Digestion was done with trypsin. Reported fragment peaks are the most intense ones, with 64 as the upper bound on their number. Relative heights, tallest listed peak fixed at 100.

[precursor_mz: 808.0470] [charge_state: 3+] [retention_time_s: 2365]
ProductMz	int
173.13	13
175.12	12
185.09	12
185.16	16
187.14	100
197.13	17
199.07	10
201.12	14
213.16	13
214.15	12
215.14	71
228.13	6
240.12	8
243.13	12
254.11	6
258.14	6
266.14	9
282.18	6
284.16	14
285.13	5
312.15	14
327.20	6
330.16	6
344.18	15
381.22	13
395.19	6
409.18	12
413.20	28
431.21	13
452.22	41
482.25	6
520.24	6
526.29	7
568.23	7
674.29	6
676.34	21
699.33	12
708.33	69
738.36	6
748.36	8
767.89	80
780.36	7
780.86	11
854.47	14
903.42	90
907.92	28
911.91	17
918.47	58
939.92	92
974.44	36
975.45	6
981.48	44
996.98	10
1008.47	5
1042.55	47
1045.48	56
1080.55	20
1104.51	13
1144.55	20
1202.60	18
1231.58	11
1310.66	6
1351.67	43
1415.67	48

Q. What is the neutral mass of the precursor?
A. The value is 2421.119 Da, the product of (m/z − 1.00728) and 3.

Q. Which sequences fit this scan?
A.
1. TLESLGFDGSPSSVAATQQHSM[Oxidation]R, 0.99

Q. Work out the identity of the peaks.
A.
a2: 187.14
y18++: 939.92
b2: 215.14
y13++: 708.33
y9: 1045.48
y13: 1415.67
y9-CH4SO: 981.48
y8: 974.44
b4-H2O: 413.20
y18-CH4SO++: 907.92
y13-CH4SO++: 676.34
y10: 1144.55
y10-CH4SO: 1080.55
b2-H2O: 197.13
b3: 344.18
internal-SL: 201.12
internal-LES-H2O: 312.15
internal-SL-CO: 173.13
b11: 1104.51
b4: 431.21
y3: 409.18
y1: 175.12
internal-SP: 185.09
y13-H2O++: 699.33
internal-LE: 243.13
y15++ isotope: 780.86
y11: 1231.58
y15-CH4SO++: 748.36
y15++: 780.36
b5-H2O: 526.29
y6-CH4SO: 738.36
y5: 674.29
internal-LES: 330.16
internal-SLG: 258.14
y4-CH4SO: 482.25

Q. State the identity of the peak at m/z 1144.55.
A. m/z 1144.55: y10, the last 10 residues (VAATQQHSMR), charge 1+.

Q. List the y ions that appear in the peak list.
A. y1, y3, y5, y8, y9, y10, y11, y13, y15 and y18.

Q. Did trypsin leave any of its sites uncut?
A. Count: 0.